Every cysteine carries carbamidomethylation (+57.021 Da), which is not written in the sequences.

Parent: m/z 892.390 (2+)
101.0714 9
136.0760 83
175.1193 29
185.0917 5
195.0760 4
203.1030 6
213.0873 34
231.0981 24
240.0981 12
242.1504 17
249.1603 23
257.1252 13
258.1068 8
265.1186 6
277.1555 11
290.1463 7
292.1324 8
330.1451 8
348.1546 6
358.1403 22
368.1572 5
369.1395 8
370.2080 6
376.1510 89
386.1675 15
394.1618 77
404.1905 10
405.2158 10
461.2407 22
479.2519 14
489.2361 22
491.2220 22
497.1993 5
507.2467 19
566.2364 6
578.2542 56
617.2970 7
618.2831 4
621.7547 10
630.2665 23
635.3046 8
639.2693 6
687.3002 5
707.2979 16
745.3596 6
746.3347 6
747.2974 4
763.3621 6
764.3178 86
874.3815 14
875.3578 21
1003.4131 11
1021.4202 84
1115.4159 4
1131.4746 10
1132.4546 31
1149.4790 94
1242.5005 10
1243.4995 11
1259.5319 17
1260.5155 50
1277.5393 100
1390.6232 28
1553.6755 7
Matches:
1. ETYIQQEQGESSNDR | almost certain
Calculated monoisotopic mass: 1782.7656 Da; Share of listed intensity explained: 90%; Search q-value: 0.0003; Taxon: Gallus gallus; Measured neutral mass: 1782.765 Da
Fragment matches: 101.07 Q immonium, 136.08 Y immonium, 175.12 y1, 203.10 a2, 213.09 b2-H2O, 231.10 b2, 240.10 int QE-H2O, 242.15 int IQ, 249.16 int YI-CO, 257.13 int QQ, 258.11 int QE, 265.12 int TY, 277.16 int YI, 290.15 y2, 368.16 int QQE-H2O, 370.21 int IQQ, 376.15 b3-H2O, 386.17 int QQE, 394.16 b3, 404.19 y3, 405.22 int YIQ, 479.25 a4, 489.24 b4-H2O, 491.22 y4, 507.25 b4, 566.24 y10-H2O++, 578.25 y5, 617.30 b5-H2O, 618.28 b5-NH3, 630.27 y11-H2O++, 635.30 b5, 639.27 y11++, 687.30 y12-NH3++, 707.30 y6, 745.36 b6-H2O, 746.33 b6-NH3, 747.30 y7-NH3, 763.36 b6, 764.32 y7, 875.36 y8-NH3, 1003.41 y9-H2O, 1021.42 y9, 1131.47 y10-H2O, 1132.45 y10-NH3, 1149.48 y10, 1259.53 y11-H2O, 1260.52 y11-NH3, 1277.54 y11, 1390.62 y12, 1553.68 y13

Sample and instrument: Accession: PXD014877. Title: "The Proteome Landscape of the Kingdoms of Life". Sample details: organism: Gallus gallus; fraction: high-pH fraction 7. Proteins were digested with trypsin. Instrument used: Q Exactive. Fragmentation used: HCD.